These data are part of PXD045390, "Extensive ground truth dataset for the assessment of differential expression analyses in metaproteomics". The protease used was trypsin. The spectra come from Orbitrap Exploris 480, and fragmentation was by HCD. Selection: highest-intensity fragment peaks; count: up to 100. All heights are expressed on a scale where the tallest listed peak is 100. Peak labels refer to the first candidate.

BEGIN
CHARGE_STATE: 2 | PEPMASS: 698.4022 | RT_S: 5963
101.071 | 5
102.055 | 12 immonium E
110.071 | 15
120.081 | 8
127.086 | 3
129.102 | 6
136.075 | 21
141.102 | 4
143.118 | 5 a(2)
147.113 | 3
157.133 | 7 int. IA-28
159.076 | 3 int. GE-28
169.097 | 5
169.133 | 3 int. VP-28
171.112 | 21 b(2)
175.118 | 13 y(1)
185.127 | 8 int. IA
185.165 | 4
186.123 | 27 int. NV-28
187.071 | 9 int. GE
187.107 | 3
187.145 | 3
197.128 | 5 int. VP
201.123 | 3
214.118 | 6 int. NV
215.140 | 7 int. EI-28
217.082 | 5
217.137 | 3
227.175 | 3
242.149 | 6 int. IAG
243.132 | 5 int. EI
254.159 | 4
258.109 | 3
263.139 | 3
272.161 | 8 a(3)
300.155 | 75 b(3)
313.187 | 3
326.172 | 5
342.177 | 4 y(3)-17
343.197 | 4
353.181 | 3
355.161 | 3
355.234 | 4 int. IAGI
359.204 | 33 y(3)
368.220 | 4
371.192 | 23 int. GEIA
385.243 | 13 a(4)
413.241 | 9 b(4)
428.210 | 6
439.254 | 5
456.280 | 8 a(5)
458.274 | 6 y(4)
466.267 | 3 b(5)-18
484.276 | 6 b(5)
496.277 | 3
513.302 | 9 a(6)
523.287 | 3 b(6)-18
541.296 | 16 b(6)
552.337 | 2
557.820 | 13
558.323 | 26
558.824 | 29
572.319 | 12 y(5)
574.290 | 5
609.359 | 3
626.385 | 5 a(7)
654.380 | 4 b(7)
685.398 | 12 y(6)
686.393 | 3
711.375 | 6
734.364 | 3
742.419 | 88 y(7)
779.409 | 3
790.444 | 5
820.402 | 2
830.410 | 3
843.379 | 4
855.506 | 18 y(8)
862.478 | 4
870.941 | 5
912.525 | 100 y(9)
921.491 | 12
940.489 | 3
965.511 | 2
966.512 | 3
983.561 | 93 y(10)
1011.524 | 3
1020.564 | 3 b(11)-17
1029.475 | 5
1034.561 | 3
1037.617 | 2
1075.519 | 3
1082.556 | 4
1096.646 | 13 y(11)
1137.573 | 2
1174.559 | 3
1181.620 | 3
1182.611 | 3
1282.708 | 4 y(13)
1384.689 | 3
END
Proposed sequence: LGEIAGIGLNVPSR [very strong]
Molecular formula: C61H106N18O19
Calculated monoisotopic mass: 1394.7882 Da
Precursor mass error: +1.2 ppm
Bonds covered: 12 of 13
Order not fixed by the main ion series: P12-S13